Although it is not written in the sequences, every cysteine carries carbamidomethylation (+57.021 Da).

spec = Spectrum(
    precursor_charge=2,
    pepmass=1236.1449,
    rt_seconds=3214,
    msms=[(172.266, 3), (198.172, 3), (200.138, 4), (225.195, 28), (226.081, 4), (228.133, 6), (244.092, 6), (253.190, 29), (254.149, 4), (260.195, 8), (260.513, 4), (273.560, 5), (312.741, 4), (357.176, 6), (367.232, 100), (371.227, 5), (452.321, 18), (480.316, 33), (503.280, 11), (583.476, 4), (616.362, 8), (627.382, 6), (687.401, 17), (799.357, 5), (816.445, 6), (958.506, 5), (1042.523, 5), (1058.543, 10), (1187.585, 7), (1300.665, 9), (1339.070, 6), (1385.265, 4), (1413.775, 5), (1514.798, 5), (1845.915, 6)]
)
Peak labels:
b3	367.232
b4	480.316
b2	253.190
a2	225.195
a4	452.321
y6	687.401
y4	503.280
b9	1058.543
y11	1300.665
y5	616.362
y2	260.195
y10	1187.585
NE internal	244.092
y7	816.445
LEN internal	357.176
b5	627.382
LN internal	228.133
y13	1514.798
y3-18	371.227
NE-18 internal	226.081
LN-28 internal	200.138
Proposed peptide: (+26.02)-LLNLFSNETILENQEAINELK (0.90)
Mods: an acetaldehyde adduct on the N-terminus
Precursor mass error: -8.2 ppm
Cleavages seen: 13 of 20
Source protein: DNA mismatch repair protein MutS domain protein (Fjoh_2709, A5FGE2)
Location: 145-165
Species: Flavobacterium johnsoniae
Measured neutral mass: 2470.275 Da
Residues whose order the peaks leave open: L1-L2, S6-E8, E12-Q14, N18-E19, L20-K21

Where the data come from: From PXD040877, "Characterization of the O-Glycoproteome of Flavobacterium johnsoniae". Biological source: Flavobacterium johnsoniae UW101. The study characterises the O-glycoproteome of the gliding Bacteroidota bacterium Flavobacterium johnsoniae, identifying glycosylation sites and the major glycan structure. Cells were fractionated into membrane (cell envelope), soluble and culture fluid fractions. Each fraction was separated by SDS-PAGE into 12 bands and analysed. The sample: strain: UW101; material: soluble fraction; extract: SDS-PAGE gel bands, trypsin digest. Cleavage enzyme: trypsin. Spectra from Orbitrap Fusion Lumos.